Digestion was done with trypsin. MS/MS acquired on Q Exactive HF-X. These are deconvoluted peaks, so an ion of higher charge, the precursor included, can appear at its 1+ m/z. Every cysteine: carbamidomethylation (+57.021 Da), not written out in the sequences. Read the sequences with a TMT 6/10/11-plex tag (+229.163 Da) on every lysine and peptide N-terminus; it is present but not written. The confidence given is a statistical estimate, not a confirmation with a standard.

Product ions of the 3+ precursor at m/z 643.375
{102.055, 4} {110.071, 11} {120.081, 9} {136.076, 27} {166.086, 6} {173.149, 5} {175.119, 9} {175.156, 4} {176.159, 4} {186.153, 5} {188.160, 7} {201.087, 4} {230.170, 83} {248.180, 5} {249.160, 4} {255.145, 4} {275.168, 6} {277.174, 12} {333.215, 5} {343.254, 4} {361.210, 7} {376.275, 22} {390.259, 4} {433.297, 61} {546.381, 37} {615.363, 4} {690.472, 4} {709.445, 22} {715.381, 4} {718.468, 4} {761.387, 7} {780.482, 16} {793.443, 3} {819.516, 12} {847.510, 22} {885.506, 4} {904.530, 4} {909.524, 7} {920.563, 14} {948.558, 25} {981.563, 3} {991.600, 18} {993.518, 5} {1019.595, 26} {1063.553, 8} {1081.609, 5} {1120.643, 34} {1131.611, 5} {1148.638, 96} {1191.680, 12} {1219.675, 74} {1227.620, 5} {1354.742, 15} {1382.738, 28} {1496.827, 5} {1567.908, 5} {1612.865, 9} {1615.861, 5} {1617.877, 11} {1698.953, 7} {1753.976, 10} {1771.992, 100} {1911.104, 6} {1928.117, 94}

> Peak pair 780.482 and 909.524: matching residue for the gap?
The residue mass of glutamate (E) is 129.043, which matches the gap of 129.042.

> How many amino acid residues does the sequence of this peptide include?
11 residues in total.

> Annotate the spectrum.
m/z 376.275: y1+
m/z 433.297: y2+
m/z 546.381: y3+
m/z 709.445: y4+
m/z 780.482: y5+
m/z 909.524: y6+
m/z 1081.609: y8+
m/z 1567.908: y10+
m/z 361.210: b1+
m/z 718.468: b2+
m/z 847.510: b3+
m/z 948.558: b4+
m/z 1019.595: b5+
m/z 1148.638: b6+
m/z 1219.675: b7+
m/z 1382.738: b8+
m/z 1131.611: b6-NH3+
m/z 333.215: a1+
m/z 690.472: a2+
m/z 819.516: a3+
m/z 920.563: a4+
m/z 991.600: a5+
m/z 1120.643: a6+
m/z 1191.680: a7+
m/z 1354.742: a8+
m/z 1928.117: prec+
m/z 201.087: int AE
m/z 102.055: E immonium
m/z 136.076: Y immonium
m/z 230.170: whole tag

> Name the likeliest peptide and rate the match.
MKETAEAYLGK - secure